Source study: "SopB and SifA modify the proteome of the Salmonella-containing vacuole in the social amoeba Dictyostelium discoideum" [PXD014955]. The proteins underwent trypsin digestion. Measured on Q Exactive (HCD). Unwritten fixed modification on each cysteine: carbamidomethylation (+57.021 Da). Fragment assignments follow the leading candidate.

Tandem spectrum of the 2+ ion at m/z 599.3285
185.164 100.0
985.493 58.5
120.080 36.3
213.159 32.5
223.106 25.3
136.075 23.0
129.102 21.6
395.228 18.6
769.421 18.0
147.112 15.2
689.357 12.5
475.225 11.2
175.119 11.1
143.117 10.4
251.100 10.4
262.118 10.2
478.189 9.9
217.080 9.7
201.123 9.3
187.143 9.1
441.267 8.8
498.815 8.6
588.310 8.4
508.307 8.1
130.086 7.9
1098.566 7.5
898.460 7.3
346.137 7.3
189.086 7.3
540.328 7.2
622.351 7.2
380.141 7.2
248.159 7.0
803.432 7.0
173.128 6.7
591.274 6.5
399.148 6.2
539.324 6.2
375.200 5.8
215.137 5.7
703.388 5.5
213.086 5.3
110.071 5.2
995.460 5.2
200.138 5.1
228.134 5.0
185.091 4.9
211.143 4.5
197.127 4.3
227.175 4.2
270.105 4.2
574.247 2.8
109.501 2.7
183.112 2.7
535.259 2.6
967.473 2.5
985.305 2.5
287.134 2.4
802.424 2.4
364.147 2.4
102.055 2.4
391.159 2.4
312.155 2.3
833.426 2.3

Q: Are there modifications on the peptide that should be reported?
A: No reportable modification.

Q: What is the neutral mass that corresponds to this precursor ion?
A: That works out to 1196.642 Da: (m/z − 1.00728) × 2.

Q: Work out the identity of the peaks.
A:
147.112,y1 +K
248.159,y2 +T
395.228,y3 +F
508.307,y4 +I
622.351,y5 +N
769.421,y6 +F
898.460,y7 +E
985.493,y8 +S
1098.566,y9 +L
213.159,b2 +VL
803.432,b7
129.102,y1-H2O
130.086,y1-NH3
967.473,y8-H2O
185.164,a2
173.128,int. LS-CO
183.112,int. LS-H2O
189.086,int. SE-CO
200.138,int. NI-CO
201.123,int. LS
217.080,int. SE
228.134,int. NI
262.118,int. FN
346.137,int. SEF-H2O
364.147,int. SEF
375.200,int. FNI
391.159,int. EFN
478.189,int. SEFN
102.055,E immonium
120.080,F immonium

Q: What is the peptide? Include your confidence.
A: VLSEFNIFTK
Conf.: 99%